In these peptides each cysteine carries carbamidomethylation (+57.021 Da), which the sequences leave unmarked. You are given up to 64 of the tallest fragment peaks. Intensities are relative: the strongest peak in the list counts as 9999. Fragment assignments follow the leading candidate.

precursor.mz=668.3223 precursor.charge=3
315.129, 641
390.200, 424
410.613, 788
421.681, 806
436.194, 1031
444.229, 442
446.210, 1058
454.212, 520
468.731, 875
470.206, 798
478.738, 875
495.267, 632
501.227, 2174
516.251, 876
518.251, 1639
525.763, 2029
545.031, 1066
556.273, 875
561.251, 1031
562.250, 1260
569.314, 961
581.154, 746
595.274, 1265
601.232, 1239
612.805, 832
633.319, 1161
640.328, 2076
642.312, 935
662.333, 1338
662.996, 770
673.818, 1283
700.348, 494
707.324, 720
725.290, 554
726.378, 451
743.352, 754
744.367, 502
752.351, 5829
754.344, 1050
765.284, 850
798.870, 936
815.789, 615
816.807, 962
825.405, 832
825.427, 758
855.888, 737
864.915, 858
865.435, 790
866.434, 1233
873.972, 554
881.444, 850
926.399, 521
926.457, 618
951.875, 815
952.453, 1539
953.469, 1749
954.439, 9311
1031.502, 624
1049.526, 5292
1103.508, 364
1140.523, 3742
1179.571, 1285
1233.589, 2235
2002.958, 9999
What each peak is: 390.200 (y(3) +DQK) | 518.251 (y(4) +Q) | 752.351 (y(6) +FS) | 865.435 (y(7) +I) | 1049.526 (y(9) +PS) | 640.328 (b(5)) | 825.405 (b(7) +GQ) | 954.439 (b(8) +E) | 743.352 (b(13)++) | 864.915 (b(15)++ +QD) | 501.227 (y(4)-NH3) | 1031.502 (y(9)-H2O) | 516.251 (y(9)-H2O++) | 673.818 (y(12)-NH3++) | 468.731 (b(8)-H2O++) | 561.251 (b(10)-NH3++) | 1233.589 (b(11)-H2O) | 798.870 (b(14)-NH3++) | 855.888 (b(15)-H2O++) | 662.333 (parent-H2O+++) | 2002.958 (parent) | 315.129 (GQE internal)
ID: TKHCLGQEPSIFSQDQK [99%]
Theoretical neutral mass: 2001.9578 Da
Precursor error: -6.4 ppm
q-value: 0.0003
Protein's organism: Mus musculus
Measured neutral mass: 2001.945 Da

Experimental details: Species sampled: Mus musculus. The protease used was trypsin. The mass spectrometer was timsTOF Pro. These are deconvoluted peaks, so an ion of higher charge, the precursor included, can appear at its 1+ m/z.